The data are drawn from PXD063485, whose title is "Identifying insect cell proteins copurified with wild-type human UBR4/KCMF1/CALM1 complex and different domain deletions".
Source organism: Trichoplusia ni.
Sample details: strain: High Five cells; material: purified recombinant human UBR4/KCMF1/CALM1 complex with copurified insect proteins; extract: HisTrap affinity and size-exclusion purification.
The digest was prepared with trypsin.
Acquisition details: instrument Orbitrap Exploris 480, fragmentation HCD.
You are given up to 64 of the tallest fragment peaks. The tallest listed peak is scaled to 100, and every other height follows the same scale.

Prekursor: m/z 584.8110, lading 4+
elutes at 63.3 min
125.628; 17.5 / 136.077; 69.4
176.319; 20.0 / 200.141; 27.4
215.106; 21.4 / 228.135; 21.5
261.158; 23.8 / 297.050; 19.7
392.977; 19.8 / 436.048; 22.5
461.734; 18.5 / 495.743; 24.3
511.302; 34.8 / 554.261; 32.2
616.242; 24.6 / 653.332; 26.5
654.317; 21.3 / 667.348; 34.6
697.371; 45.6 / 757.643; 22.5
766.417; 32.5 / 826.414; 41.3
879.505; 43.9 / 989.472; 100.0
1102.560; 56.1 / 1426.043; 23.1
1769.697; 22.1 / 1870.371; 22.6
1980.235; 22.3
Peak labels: {"261.158": "y2 +NK", "511.302": "y4 +HL", "697.371": "y6 +AD", "826.414": "y7 +E", "989.472": "y8 +Y", "1102.560": "y9 +L", "215.106": "b2 +VD", "653.332": "b6", "766.417": "b7 +L", "879.505": "b8 +L", "200.141": "int. NL-CO", "228.135": "int. NL", "136.077": "Imm-Y"}
Hits:
1. VDSTHLLLQNLLYEADHLNK | 0.99
Molecular formula: C104H166N28O33 | Monoisotopic mass: 2335.2172 Da | Precursor mass error: -1.0 ppm | Intensity explained: 60% | Backbone bonds with an ion: 10 of 19 | Protein: THO complex subunit 5 homolog (LOC113499002, A0A7E5W3A9) | Position in protein: 121-140